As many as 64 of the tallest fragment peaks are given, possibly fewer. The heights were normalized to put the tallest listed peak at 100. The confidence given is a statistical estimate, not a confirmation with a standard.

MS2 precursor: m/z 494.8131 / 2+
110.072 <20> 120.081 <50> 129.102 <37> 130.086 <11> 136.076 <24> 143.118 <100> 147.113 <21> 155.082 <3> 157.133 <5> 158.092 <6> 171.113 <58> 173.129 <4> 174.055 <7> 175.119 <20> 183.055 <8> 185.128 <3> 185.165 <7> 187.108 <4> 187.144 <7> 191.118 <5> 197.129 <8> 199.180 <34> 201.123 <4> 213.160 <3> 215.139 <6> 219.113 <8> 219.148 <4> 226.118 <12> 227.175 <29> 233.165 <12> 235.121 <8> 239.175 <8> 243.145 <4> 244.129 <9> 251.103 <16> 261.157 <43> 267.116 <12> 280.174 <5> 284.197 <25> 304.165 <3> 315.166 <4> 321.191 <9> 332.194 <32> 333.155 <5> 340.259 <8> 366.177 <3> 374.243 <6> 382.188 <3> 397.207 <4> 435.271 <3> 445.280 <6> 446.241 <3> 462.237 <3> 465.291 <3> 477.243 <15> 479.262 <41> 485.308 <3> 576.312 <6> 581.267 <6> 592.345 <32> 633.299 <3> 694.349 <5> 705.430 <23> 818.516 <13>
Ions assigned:
147.113,y1+ +K
261.157,y2+ +N
332.194,y3+ +A
479.262,y4+ +F
592.345,y5+ +I
705.430,y6+ +L
818.516,y7+ +L
171.113,b2+ +AV
284.197,b3+ +L
129.102,y1-H2O+
130.086,y1-NH3+
243.145,y2-H2O+
244.129,y2-NH3+
315.166,y3-NH3+
462.237,y4-NH3+
143.118,a2+
185.165,int VL-CO
191.118,int FA-CO
199.180,int LL-CO
213.160,int VL
219.113,int FA
227.175,int LL
333.155,int FAN
340.259,int LLI
374.243,int LIF
445.280,int LIFA
446.241,int IFAN
120.081,immonium F
Top hit: AVLLIFANK
Match probability: 99%
Mass error: -0.1 ppm; Intensity explained: 69%; Bonds covered: 7 of 8; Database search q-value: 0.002; Protein match: ADP-ribosylation factor (LOC118269187, A0A2H1VH34); Residues: 119-127; Stretches of unproven order: A1-V2

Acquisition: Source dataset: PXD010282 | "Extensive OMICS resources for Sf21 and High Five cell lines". Species listed for the study: Spodoptera frugiperda and Trichoplusia ni. Conditions of this sample: strain: Sf21; material: cells; extract: tryptic peptides, high pH reversed-phase prefractionated; method: MaxQuant Andromeda peak list, HCD FTMS. For digestion, trypsin was used. Processing: isotope clusters collapsed and converted to charge 1; other peaks left as measured.